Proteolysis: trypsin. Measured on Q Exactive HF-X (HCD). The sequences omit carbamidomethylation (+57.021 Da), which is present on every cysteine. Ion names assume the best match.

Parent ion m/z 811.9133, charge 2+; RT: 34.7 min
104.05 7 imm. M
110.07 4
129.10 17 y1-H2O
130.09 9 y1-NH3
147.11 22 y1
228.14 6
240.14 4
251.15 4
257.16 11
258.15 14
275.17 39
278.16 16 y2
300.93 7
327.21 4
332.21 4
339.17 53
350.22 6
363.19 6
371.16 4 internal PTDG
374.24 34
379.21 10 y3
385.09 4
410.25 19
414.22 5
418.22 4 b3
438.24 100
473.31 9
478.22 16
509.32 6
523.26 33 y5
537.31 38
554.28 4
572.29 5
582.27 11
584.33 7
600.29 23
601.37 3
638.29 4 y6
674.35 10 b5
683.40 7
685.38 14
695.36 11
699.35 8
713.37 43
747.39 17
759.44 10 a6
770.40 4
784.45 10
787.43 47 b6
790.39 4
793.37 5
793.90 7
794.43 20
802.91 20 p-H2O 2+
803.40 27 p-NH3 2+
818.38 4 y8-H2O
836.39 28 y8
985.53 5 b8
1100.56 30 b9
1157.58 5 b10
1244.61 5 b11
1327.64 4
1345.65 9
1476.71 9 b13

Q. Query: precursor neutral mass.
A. 1621.812 Da. Working: subtract the proton mass 1.00728 from the m/z, then multiply by 2.

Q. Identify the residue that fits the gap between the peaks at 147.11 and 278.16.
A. gap=131.05; residue=methionine (M); residue mass=131.04

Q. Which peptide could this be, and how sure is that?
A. RFNQQLPTDGSTMK
Chance of being right: 99%

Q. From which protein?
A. Hydroxymethylglutaryl-CoA synthase (CKN69_05820, A0A2R8A2H4, Carnobacterium divergens), residues 350 to 363 (not unique: other genes encoding it, 1).